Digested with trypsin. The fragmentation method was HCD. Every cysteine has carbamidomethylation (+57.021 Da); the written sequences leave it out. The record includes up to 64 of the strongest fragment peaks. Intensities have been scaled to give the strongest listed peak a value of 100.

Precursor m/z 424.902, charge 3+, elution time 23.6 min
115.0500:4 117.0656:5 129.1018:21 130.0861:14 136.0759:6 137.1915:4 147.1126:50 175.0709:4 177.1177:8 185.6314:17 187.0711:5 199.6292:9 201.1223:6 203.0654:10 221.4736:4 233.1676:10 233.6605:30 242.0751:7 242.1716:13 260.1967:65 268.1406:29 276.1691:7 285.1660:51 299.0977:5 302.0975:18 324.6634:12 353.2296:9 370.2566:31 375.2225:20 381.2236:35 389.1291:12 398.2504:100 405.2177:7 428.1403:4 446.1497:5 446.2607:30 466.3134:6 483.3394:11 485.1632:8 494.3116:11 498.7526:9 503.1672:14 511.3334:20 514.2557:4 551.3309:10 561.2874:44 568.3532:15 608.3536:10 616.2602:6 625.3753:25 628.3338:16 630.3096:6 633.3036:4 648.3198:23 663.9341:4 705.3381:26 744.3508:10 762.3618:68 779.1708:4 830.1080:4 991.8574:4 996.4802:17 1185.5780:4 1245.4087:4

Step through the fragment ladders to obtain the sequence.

Precursor: m/z 424.902; charge: 3+; neutral mass: 1271.684 Da.

y ladder from the C-terminus, baseline water + proton = 19.018:
y1 147.1126: +128.0948 = K
y2 260.1967: +113.0841 = L/I
y3 375.2225: +115.0258 = D
y4 446.2607: +71.0382 = A
y5 561.2874: +115.0267 = D
y6 648.3198: +87.0324 = S
y7 705.3381: +57.0183 = G
y8 762.3618: +57.0237 = G
Delta (MH+ - last y): 510.33 = an open gap

The b ladder begins at 1.007 (a proton) and is read from the N-terminus:
b2 285.1660: +284.1587 = a gap, perhaps Q + R
b3 398.2504: +113.0844 = L/I
b4 511.3334: +113.0830 = L/I
b5 568.3532: +57.0198 = G
b6 625.3753: +57.0221 = G

Sequence with mass gaps: [gap 284.1587]LLGGSDADLK. L stands for leucine or isoleucine, which have the same mass.

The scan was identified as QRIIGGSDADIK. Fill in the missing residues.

The gap of 284.1587 is QR, calculated 284.160.
Its calculated mass is 1271.683 Da, and the precursor gives 1271.684.

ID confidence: high, 99%
Peak assignments:
* 115.05 = internal-GG
* 129.10 = y1-H2O
* 130.09 = y1-NH3
* 147.11 = y1
* 175.07 = internal-SD-CO
* 187.07 = internal-DA
* 199.63 = b3++
* 203.07 = internal-SD
* 260.20 = y2
* 268.14 = b2-NH3
* 276.17 = b5-NH3++
* 285.17 = b2
* 302.10 = internal-DAD
* 324.66 = y6++
* 370.26 = a3
* 375.22 = y3
* 381.22 = b3-NH3
* 389.13 = internal-SDAD
* 398.25 = b3
* 405.22 = b8-H2O++
* 446.26 = y4
* 483.34 = a4
* 494.31 = b4-NH3
* 511.33 = b4
* 551.33 = b5-NH3
* 561.29 = y5
* 568.35 = b5
* 608.35 = b6-NH3
* 625.38 = b6
* 630.31 = y6-H2O
* 648.32 = y6
* 705.34 = y7
* 744.35 = y8-H2O
* 762.36 = y8
* 996.48 = b10-NH3